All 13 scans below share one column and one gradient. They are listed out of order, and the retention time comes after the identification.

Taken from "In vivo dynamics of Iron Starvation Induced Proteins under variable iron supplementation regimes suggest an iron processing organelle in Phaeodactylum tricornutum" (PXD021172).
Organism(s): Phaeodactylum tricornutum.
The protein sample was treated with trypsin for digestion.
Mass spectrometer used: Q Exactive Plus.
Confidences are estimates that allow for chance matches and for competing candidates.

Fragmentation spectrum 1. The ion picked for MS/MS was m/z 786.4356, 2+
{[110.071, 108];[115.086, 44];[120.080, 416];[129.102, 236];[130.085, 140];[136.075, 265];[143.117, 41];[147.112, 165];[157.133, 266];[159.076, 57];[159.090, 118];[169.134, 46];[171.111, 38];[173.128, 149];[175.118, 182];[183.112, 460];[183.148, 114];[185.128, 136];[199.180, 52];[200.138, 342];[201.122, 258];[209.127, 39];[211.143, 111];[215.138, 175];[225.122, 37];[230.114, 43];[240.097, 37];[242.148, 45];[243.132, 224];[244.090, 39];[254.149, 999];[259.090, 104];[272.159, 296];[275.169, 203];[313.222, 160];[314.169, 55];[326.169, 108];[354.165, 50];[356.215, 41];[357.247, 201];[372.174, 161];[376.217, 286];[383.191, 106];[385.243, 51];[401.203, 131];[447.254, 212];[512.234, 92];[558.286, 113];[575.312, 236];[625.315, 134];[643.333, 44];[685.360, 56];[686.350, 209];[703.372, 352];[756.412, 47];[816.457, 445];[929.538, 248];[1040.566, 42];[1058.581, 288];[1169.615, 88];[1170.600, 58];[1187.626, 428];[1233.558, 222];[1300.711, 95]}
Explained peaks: 147.112 is y1 | 275.169 is y3 | 376.217 is y4 | 447.254 is y5 | 575.312 is y6 | 703.372 is y7 | 816.457 is y8 | 929.538 is y9 | 1058.581 is y10 | 1187.626 is y11 | 1300.711 is y12 | 201.122 is b2 | 272.159 is b3 | 385.243 is b4 | 643.333 is b6 | 756.412 is b7 | 129.102 is y1-H2O | 130.085 is y1-NH3 | 200.138 is y2-H2O | 558.286 is y6-NH3 | 685.360 is y7-H2O | 686.350 is y7-NH3 | 1040.566 is y10-H2O | 1169.615 is y11-H2O | 1170.600 is y11-NH3 | 183.112 is b2-H2O | 254.149 is b3-H2O | 625.315 is b6-H2O | 173.128 is a2 | 357.247 is a4 | 157.133 is internal-AI-CO | 159.076 is internal-SA | 185.128 is internal-AI | 215.138 is internal-IE-CO | 225.122 is internal-IE-H2O | 230.114 is internal-ATG | 242.148 is internal-LQ | 243.132 is internal-IE | 259.090 is internal-EE | 314.169 is internal-AIE | 354.165 is internal-IEE-H2O | 356.215 is internal-ELL | 372.174 is internal-IEE | 401.203 is internal-SAIE
Suggested sequence: LSAIEELLQQATGAK, near certain
tR = 75.5 min

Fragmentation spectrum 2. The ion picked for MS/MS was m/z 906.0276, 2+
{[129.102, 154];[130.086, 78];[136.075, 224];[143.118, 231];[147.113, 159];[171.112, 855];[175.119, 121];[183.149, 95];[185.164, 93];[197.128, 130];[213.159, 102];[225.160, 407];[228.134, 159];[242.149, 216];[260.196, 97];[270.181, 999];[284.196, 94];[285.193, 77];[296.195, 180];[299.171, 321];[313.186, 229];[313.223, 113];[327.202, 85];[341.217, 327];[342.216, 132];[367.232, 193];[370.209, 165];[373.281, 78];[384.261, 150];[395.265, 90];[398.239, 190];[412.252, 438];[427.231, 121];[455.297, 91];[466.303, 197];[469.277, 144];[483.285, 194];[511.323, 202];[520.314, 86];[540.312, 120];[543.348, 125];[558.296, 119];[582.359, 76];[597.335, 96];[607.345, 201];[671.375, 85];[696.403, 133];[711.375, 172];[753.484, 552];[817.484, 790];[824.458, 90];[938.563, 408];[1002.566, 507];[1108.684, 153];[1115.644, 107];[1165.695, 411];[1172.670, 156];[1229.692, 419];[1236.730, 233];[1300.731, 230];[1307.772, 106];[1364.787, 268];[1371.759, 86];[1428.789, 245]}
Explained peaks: 147.113 is y1 | 260.196 is y2 | 373.281 is y3 | 520.314 is y4 | 607.345 is y5 | 817.484 is y7 | 1002.566 is y9 | 1115.644 is y10 | 1172.670 is y11 | 1229.692 is y12 | 1300.731 is y13 | 1371.759 is y14 | 1428.789 is y15 | 171.112 is b2 | 270.181 is b3 | 511.323 is b6 | 582.359 is b7 | 696.403 is b9 | 129.102 is y1-H2O | 130.086 is y1-NH3 | 543.348 is y5-CH4SO | 753.484 is y7-CH4SO | 938.563 is y9-CH4SO | 1165.695 is y12-CH4SO | 1236.730 is y13-CH4SO | 1307.772 is y14-CH4SO | 1364.787 is y15-CH4SO | 143.118 is a2 | 185.164 is internal-VL-CO | 213.159 is internal-VL | 228.134 is internal-GGI | 242.149 is internal-LGA | 284.196 is internal-AVL | 299.171 is internal-IGQ | 313.186 is internal-LGAA | 341.217 is internal-AVLG | 558.296 is internal-PLSM(+15.99)L | 671.375 is internal-PLSM(+15.99)LL
Suggested sequence: VAVLGAAGGIGQPLSM(+15.99)LLK, near certain
tR = 70.5 min

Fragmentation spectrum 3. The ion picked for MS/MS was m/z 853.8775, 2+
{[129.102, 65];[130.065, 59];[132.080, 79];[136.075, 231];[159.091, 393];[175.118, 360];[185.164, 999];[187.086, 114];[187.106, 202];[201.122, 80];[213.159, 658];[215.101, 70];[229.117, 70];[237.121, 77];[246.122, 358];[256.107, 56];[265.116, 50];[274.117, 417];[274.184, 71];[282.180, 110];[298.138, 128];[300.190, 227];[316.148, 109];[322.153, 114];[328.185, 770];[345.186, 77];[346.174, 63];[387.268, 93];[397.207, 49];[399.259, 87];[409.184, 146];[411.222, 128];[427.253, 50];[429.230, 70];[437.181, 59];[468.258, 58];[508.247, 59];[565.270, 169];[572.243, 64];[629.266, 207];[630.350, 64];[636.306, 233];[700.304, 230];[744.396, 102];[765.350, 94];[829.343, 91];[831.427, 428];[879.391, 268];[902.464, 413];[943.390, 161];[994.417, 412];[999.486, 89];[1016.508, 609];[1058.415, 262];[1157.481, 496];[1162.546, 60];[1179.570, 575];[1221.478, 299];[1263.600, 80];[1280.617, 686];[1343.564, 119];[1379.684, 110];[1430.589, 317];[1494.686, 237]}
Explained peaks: 175.118 is y1 | 322.153 is y2 | 409.184 is y3 | 572.243 is y4 | 629.266 is y5 | 700.304 is y6 | 829.343 is y7 | 943.390 is y8 | 1058.415 is y9 | 1221.478 is y10 | 213.159 is b2 | 300.190 is b3 | 345.186 is y3-CH4SO | 508.247 is y4-CH4SO | 565.270 is y5-CH4SO | 636.306 is y6-CH4SO | 765.350 is y7-CH4SO | 879.391 is y8-CH4SO | 994.417 is y9-CH4SO | 1157.481 is y10-CH4SO | 1343.564 is y11-CH4SO | 1430.589 is y12-CH4SO | 282.180 is b3-H2O | 468.258 is b4-H2O | 185.164 is a2 | 437.181 is internal-SWY | 136.075 is imm. Y | 159.091 is imm. W
Suggested sequence: LVSWYDNEAGYSM(+15.99)R, near certain
Another precursor seems to contribute: VLDVTYNASNNELVR, 2+, precursor 853.94. Ions: 274.184 is y2 | 328.185 is b3 | 387.268 is y3 | 427.253 is b4 | 630.350 is y5 | 744.396 is y6 | 831.427 is y7 | 902.464 is y8 | 1016.508 is y9 | 1179.570 is y10 | 1280.617 is y11 | 1379.684 is y12
tR = 45.9 min

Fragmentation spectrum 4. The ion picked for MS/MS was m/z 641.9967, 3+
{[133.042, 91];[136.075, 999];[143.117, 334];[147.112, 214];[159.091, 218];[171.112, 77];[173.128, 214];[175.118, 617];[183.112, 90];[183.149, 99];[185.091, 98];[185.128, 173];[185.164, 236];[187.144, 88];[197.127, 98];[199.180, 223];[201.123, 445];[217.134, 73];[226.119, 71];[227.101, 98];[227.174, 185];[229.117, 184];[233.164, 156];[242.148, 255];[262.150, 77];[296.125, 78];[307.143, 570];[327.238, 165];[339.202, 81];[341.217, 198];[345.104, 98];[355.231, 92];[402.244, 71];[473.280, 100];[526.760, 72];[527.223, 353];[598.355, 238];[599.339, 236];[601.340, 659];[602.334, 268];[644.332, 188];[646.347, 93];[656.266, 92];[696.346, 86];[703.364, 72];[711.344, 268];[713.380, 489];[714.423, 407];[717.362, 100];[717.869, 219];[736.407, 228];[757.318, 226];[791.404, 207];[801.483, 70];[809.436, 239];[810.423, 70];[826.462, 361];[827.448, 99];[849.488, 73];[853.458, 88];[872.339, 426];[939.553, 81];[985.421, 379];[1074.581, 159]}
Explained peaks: 147.112 is y1 | 307.143 is y2 | 527.223 is y4 | 656.266 is y5 | 757.318 is y6 | 872.339 is y7 | 985.421 is y8 | 229.117 is b2 | 599.339 is b5 | 713.380 is b6 | 826.462 is b7 | 939.553 is b8 | 809.436 is b14(2+) | 339.202 is b3-H2O | 696.346 is b6-NH3 | 201.123 is a2 | 199.180 is internal-IL-CO | 227.174 is internal-IL | 341.217 is internal-NIL | 133.042 is imm. C(cam) | 136.075 is imm. Y
Suggested sequence: DLKLENILIDTEGYC(+57.02)K, near certain
tR = 64.8 min

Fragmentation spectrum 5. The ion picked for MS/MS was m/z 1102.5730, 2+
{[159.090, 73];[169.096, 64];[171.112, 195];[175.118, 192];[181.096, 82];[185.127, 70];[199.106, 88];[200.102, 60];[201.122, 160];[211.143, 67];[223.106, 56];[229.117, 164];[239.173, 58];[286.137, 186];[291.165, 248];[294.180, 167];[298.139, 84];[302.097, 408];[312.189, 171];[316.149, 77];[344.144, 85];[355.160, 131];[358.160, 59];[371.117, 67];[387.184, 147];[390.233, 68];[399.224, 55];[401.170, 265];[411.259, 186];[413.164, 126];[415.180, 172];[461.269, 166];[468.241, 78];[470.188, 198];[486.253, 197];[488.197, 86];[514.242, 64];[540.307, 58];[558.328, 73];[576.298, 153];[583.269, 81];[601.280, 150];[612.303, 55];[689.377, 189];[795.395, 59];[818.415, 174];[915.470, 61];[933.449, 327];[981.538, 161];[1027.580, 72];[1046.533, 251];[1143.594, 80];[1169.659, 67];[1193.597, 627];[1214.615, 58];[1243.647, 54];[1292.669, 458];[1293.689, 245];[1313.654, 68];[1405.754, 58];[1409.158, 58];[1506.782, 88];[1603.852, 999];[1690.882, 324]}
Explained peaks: 291.165 is y3 | 390.233 is y4 | 461.269 is y5 | 576.298 is y6 | 689.377 is y7 | 818.415 is y8 | 933.449 is y9 | 1046.533 is y10 | 1193.597 is y11 | 1292.669 is y12 | 1405.754 is y13 | 1506.782 is y14 | 1603.852 is y15 | 1690.882 is y16 | 171.112 is b2 | 286.137 is b3 | 401.170 is b4 | 514.242 is b5 | 601.280 is b6 | 583.269 is b6-H2O | 486.253 is a5 | 181.096 is internal-PT-H2O | 199.106 is internal-PT | 201.122 is internal-LS | 229.117 is internal-DL | 294.180 is internal-PTI-H2O | 298.139 is internal-DLS-H2O | 302.097 is internal-ADD | 312.189 is internal-PTI | 316.149 is internal-DLS | 344.144 is internal-DDL | 358.160 is internal-IDE | 399.224 is internal-LSPT | 411.259 is internal-PTIV | 415.180 is internal-ADDL | 558.328 is internal-PTIVF
Suggested sequence: VADDLSPTIVFIDEIDAVGSK, near certain
tR = 86.1 min

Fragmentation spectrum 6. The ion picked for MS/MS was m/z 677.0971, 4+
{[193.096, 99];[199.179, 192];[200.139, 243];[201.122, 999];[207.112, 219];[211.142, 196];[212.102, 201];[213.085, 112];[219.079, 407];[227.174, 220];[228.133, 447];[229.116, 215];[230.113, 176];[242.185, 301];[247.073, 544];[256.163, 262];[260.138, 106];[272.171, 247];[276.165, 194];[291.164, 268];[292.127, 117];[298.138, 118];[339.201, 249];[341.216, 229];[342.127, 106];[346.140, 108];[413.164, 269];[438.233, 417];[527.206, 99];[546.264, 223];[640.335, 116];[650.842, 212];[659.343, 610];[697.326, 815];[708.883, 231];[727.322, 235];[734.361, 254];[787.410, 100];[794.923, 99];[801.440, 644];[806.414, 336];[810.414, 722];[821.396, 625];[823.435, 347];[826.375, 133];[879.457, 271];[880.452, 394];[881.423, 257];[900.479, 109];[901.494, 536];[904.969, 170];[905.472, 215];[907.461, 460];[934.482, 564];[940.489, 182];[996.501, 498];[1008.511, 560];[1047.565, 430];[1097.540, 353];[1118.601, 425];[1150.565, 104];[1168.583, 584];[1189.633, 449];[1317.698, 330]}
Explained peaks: 734.361 is y7 | 821.396 is y8 | 934.482 is y9 | 1047.565 is y10 | 1118.601 is y11 | 1189.633 is y12 | 1317.698 is y13 | 659.343 is y13(2+) | 708.883 is y14(2+) | 794.923 is y16(2+) | 823.435 is y17(2+) | 904.969 is y18(2+) | 940.489 is y19(2+) | 201.122 is b2 | 727.322 is b7 | 650.842 is y13-NH3(2+) | 298.138 is b3-NH3 | 212.102 is internal-GAT-H2O | 230.113 is internal-GAT | 256.163 is internal-AAI | 292.127 is internal-AYG | 342.127 is internal-PDE | 413.164 is internal-PDEA | 905.472 is y18(2+) iso1
Suggested sequence: SINPDEAVAYGATVQAAILSGADKSEK, near certain
tR = 67.0 min

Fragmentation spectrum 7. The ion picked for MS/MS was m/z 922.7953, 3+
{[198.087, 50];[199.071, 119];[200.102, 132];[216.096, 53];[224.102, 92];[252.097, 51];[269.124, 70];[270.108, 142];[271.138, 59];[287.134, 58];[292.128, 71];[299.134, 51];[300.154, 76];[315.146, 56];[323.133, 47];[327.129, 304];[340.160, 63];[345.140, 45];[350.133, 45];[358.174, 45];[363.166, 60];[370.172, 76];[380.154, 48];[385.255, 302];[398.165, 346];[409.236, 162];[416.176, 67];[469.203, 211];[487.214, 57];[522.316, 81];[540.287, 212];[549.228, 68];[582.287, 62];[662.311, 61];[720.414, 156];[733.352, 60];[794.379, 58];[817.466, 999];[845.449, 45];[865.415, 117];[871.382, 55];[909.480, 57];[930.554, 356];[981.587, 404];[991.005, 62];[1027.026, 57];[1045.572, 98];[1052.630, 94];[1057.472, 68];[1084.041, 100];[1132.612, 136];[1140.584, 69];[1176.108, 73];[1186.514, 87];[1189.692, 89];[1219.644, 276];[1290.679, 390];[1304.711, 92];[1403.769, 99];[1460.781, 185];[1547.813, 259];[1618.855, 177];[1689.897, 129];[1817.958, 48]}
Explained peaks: 385.255 is y3 | 522.316 is y4 | 720.414 is y6 | 817.466 is y7 | 409.236 is y7(2+) | 930.554 is y8 | 1045.572 is y9 | 1132.612 is y10 | 1219.644 is y11 | 1290.679 is y12 | 1403.769 is y13 | 1460.781 is y14 | 1547.813 is y15 | 1618.855 is y16 | 1689.897 is y17 | 845.449 is y17(2+) | 1817.958 is y18 | 909.480 is y18(2+) | 991.005 is y19(2+) | 1084.041 is y21(2+) | 1140.584 is y22(2+) | 1176.108 is y23(2+) | 345.140 is b4 | 416.176 is b5 | 487.214 is b6 | 199.071 is b2-H2O | 270.108 is b3-H2O | 327.129 is b4-H2O | 398.165 is b5-H2O | 469.203 is b6-H2O | 582.287 is b7-H2O | 198.087 is internal-SAG-H2O | 200.102 is internal-QA | 216.096 is internal-SAG | 271.138 is internal-QAA | 287.134 is internal-SAGA | 292.128 is internal-YQ | 300.154 is internal-ALD | 350.133 is internal-DAY | 358.174 is internal-QAAS | 363.166 is internal-AYQ
Suggested sequence: ESAGAALDAYQAASGIASSDLPPTHPIR, near certain
tR = 58.3 min

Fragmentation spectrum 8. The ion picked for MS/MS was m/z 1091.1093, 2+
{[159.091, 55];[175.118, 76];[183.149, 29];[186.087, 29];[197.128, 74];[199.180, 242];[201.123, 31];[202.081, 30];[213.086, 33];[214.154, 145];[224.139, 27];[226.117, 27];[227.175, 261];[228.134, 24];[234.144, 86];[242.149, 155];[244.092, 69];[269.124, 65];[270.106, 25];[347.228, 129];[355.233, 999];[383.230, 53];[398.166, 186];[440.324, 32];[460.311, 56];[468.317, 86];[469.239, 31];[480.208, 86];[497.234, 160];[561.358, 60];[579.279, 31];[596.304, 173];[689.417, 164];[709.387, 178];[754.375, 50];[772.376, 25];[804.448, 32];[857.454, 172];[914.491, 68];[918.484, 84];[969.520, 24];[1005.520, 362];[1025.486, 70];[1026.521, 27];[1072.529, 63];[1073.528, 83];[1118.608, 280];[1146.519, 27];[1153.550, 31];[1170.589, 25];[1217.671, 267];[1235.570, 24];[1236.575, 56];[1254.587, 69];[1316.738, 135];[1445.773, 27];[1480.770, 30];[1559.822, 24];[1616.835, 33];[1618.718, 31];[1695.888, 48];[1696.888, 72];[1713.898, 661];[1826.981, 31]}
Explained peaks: 234.144 is y2 | 347.228 is y3 | 460.311 is y4 | 561.358 is y5 | 689.417 is y7 | 804.448 is y8 | 918.484 is y9 | 1005.520 is y10 | 1118.608 is y11 | 1217.671 is y12 | 1316.738 is y13 | 1445.773 is y14 | 1559.822 is y15 | 1616.835 is y16 | 1713.898 is y17 | 857.454 is y17(2+) | 1826.981 is y18 | 227.175 is b2 | 355.233 is b3 | 468.317 is b4 | 1695.888 is y17-H2O | 199.180 is a2 | 440.324 is a4 | 201.123 is internal-IS | 202.081 is internal-SN | 214.154 is internal-IQ-CO | 242.149 is internal-IQ | 244.092 is internal-NE | 269.124 is internal-PGN | 398.166 is internal-PGNE | 497.234 is internal-PGNEV | 596.304 is internal-PGNEVV | 1696.888 is y17-H2O iso1
Suggested sequence: LIQLPGNEVVISNDGATILSK, near certain
tR = 65.6 min

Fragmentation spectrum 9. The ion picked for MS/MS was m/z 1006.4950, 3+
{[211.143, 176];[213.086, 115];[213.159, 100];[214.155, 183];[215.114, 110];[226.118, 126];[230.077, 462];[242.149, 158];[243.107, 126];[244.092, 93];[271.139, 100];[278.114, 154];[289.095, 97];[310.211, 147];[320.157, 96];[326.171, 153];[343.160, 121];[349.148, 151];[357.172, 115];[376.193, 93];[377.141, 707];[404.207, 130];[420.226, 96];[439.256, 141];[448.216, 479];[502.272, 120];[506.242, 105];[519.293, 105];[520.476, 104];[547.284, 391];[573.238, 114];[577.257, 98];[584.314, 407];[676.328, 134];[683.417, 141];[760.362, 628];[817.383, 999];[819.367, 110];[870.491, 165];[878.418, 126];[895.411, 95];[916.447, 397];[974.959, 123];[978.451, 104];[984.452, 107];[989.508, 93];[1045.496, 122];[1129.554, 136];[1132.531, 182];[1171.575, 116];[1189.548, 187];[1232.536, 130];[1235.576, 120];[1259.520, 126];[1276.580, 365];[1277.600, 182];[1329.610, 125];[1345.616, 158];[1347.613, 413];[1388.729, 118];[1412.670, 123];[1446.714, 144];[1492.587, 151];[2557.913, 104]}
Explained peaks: 404.207 is y4 | 760.362 is y7 | 817.383 is y8 | 916.447 is y9 | 1045.496 is y10 | 1132.531 is y11 | 1189.548 is y12 | 1276.580 is y13 | 1347.613 is y14 | 1171.575 is y23(2+) | 278.114 is b3 | 448.216 is b5 | 547.284 is b6 | 676.328 is b7 | 1232.536 is b12 | 1345.616 is b13 | 1329.610 is y14-H2O | 519.293 is a6 | 213.086 is internal-PD | 213.159 is internal-LV | 244.092 is internal-EN | 320.157 is internal-GYV | 326.171 is internal-PDL | 439.256 is internal-PDLI
Suggested sequence: GGYVAVETENPDLILVASGSEVGPC(+57.02)VDAAK, near certain
tR = 68.3 min

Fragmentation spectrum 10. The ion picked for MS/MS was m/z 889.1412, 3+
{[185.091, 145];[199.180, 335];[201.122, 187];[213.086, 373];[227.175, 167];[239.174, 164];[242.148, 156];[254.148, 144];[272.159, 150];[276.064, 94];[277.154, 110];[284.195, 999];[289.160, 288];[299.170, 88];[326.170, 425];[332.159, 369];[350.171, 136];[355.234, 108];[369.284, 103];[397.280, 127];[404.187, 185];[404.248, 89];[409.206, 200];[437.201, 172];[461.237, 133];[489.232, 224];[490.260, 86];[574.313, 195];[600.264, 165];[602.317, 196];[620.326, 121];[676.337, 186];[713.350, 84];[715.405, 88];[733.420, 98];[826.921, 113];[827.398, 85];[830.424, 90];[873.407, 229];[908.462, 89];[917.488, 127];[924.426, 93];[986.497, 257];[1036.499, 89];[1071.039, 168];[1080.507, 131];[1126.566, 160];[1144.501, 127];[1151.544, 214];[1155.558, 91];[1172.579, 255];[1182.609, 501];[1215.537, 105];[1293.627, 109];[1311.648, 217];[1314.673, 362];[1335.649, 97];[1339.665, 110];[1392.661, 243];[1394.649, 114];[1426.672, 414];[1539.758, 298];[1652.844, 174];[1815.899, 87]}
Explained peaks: 404.248 is y4 | 620.326 is y6 | 1182.609 is y11 | 1311.648 is y12 | 1426.672 is y13 | 1539.758 is y14 | 1652.844 is y15 | 826.921 is y15(2+) | 1815.899 is y16 | 908.462 is y16(2+) | 1071.039 is y19(2+) | 284.195 is b3 | 397.280 is b4 | 602.317 is y6-H2O | 715.405 is y7-H2O | 1293.627 is y12-H2O | 1126.566 is y20-NH3(2+) | 369.284 is a4 | 326.170 is internal-PDI | 355.234 is internal-LIQ | 489.232 is internal-PDIY
Suggested sequence: AVLIQPDIYLLDEPTNHLSESAVK, near certain
tR = 64.4 min

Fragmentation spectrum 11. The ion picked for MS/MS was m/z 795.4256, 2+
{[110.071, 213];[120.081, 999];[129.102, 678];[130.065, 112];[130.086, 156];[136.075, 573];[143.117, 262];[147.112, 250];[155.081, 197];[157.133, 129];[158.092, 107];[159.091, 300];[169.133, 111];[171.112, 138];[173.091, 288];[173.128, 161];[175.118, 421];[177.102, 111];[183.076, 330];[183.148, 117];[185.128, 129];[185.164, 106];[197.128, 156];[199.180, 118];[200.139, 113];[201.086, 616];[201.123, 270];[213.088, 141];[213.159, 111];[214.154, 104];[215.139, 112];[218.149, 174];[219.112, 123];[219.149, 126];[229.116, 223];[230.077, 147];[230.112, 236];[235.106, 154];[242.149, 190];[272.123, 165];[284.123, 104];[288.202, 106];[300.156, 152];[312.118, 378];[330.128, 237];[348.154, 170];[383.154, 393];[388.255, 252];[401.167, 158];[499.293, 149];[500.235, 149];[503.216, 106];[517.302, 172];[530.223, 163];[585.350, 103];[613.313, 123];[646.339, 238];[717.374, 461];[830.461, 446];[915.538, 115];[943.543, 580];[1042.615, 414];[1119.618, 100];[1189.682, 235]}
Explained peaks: 147.112 is y1 | 218.149 is y2 | 388.255 is y4 | 517.302 is y5 | 646.339 is y6 | 717.374 is y7 | 830.461 is y8 | 943.543 is y9 | 1042.615 is y10 | 1189.682 is y11 | 201.086 is b2 | 330.128 is b3 | 401.167 is b4 | 129.102 is y1-H2O | 130.086 is y1-NH3 | 200.139 is y2-H2O | 201.123 is y2-NH3 | 183.076 is b2-H2O | 312.118 is b3-H2O | 383.154 is b4-H2O | 530.223 is b5-H2O | 173.091 is a2 | 143.117 is internal-GI-CO | 157.133 is internal-LA-CO | 171.112 is internal-GI | 185.128 is internal-LA | 185.164 is internal-VL-CO | 213.159 is internal-VL | 219.112 is internal-AF | 242.149 is internal-GIA | 272.123 is internal-AEA | 300.156 is internal-EGI | 348.154 is internal-EAF | 120.081 is imm. F
Suggested sequence: EAEAFVLLAEEGIAK, near certain
tR = 70.0 min

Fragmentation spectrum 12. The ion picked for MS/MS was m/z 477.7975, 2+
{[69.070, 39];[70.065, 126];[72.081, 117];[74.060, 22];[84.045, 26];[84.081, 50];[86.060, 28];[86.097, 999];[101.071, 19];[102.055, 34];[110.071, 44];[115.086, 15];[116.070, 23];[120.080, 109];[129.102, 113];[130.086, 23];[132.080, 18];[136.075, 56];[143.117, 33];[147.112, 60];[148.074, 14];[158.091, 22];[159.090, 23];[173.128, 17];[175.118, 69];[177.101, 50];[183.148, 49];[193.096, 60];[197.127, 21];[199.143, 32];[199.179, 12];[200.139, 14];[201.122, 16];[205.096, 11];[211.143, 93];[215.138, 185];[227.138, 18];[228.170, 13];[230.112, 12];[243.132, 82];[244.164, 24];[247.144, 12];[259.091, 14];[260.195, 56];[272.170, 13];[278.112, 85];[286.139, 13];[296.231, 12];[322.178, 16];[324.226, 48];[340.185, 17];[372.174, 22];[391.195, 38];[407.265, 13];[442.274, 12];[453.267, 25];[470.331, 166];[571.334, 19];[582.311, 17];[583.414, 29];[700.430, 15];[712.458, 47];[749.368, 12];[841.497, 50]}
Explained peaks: 147.112 is y1 | 260.195 is y2 | 470.331 is y4 | 583.414 is y5 | 712.458 is y6 | 841.497 is y7 | 243.132 is b2 | 372.174 is b3 | 582.311 is b5 | 129.102 is y1-H2O | 130.086 is y1-NH3 | 215.138 is a2 | 183.148 is internal-LP-CO | 211.143 is internal-LP | 259.091 is internal-EE | 324.226 is internal-LPL | 340.185 is internal-ELP | 453.267 is internal-ELPL | 70.065 is imm. P | 84.045 is imm. E-H2O | 84.081 is imm. K-NH3 | 86.097 is imm. L/I | 102.055 is imm. E
Suggested sequence: IEELPLIK, near certain
tR = 48.2 min

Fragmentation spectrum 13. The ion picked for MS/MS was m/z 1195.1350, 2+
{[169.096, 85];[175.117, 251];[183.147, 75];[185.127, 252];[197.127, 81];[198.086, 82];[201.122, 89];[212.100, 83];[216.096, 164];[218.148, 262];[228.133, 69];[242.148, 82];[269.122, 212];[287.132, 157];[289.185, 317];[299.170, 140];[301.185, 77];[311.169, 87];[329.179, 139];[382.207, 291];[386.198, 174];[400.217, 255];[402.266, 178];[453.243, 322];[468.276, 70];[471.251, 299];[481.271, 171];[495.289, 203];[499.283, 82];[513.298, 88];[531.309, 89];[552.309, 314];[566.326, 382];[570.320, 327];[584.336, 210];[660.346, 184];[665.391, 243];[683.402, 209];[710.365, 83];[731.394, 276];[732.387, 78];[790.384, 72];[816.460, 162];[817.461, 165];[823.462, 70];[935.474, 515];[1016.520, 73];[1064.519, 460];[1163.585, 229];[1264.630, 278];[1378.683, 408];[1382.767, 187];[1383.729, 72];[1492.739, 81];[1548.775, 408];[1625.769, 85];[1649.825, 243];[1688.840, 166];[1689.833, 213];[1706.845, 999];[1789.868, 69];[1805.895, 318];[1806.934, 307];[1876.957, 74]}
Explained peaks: 218.148 is y2 | 289.185 is y3 | 402.266 is y4 | 531.309 is y5 | 660.346 is y6 | 731.394 is y7 | 935.474 is y9 | 1064.519 is y10 | 1163.585 is y11 | 1264.630 is y12 | 1378.683 is y13 | 1548.775 is y15 | 1649.825 is y16 | 1706.845 is y17 | 1876.957 is y19 | 185.127 is b2 | 513.298 is b6 | 584.336 is b7 | 683.402 is b8 | 201.122 is y2-NH3 | 1688.840 is y17-H2O | 1689.833 is y17-NH3 | 495.289 is b6-H2O | 566.326 is b7-H2O | 665.391 is b8-H2O | 823.462 is b10-H2O | 198.086 is internal-NT-H2O | 216.096 is internal-NT | 228.133 is internal-LN | 242.148 is internal-ALG | 287.132 is internal-GGTA | 299.170 is internal-ALGG | 311.169 is internal-LNT-H2O | 329.179 is internal-LNT | 386.198 is internal-TGLN
Suggested sequence: LALGGTAVGTGLNTVEGFAEEIAAK, near certain
tR = 83.1 min